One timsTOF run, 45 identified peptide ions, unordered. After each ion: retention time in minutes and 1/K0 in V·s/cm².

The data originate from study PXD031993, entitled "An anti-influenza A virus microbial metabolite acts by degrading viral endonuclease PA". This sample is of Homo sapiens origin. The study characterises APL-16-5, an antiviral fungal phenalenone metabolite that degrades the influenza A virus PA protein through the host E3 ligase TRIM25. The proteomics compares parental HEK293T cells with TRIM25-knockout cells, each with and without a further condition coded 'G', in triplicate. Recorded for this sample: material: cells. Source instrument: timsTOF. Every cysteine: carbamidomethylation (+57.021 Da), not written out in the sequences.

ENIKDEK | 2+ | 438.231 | 3.9 min | 0.804
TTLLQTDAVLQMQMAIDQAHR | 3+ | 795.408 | 74.6 min | 1.027
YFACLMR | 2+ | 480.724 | 41.4 min | 0.824
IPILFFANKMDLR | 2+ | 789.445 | 76.9 min | 1.100
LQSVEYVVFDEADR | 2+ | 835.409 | 59.0 min | 1.069
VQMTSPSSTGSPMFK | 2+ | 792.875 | 36.2 min | 1.023
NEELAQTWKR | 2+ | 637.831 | 38.6 min | 0.947
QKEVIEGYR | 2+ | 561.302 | 11.8 min | 0.916
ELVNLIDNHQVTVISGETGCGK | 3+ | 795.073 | 55.4 min | 0.948
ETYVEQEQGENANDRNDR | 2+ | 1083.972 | 9.1 min | 1.192
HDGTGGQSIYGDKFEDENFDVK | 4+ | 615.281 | 37.8 min | 0.911
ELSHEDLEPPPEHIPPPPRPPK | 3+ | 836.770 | 34.7 min | 0.970
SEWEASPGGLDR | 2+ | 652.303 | 30.0 min | 0.928
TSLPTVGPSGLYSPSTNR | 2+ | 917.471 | 49.6 min | 1.119
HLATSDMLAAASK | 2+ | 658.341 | 28.0 min | 0.959
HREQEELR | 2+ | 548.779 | 6.4 min | 0.894
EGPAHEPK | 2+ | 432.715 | 6.0 min | 0.791
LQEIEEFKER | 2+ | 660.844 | 25.4 min | 0.999
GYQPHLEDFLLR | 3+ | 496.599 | 60.6 min | 0.790
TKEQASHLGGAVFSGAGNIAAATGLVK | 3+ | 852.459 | 56.7 min | 0.985
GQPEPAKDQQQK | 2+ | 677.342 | 6.2 min | 0.999
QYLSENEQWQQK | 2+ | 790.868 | 26.5 min | 1.032
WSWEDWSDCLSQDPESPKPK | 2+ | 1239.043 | 67.0 min | 1.280
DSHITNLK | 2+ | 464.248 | 9.4 min | 0.817
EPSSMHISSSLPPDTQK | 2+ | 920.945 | 27.6 min | 1.113
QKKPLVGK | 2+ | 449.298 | 5.3 min | 0.821
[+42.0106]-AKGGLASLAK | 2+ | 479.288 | 25.5 min | 0.815
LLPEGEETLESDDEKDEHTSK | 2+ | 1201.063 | 23.4 min | 1.261
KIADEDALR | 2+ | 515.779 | 11.8 min | 0.855
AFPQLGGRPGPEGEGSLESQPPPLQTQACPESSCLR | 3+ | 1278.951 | 53.6 min | 1.142
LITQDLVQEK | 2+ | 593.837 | 36.3 min | 0.960
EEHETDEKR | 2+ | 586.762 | 0.3 min | 0.898
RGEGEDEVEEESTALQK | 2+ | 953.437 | 21.0 min | 1.099
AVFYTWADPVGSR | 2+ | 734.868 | 60.5 min | 1.009
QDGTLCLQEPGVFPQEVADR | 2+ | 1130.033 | 60.4 min | 1.276
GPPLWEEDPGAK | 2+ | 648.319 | 37.5 min | 0.930
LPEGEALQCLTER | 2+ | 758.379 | 47.0 min | 0.993
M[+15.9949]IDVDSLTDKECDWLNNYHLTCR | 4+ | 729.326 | 63.8 min | 0.958
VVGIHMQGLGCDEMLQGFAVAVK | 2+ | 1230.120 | 74.4 min | 1.323
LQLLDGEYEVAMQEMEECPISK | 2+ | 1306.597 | 79.5 min | 1.325
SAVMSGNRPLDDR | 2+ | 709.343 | 13.5 min | 1.003
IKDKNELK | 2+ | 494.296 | 4.8 min | 0.847
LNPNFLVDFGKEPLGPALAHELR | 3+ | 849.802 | 77.8 min | 1.062
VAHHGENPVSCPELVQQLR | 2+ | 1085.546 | 32.8 min | 1.237
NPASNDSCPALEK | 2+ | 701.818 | 13.2 min | 0.969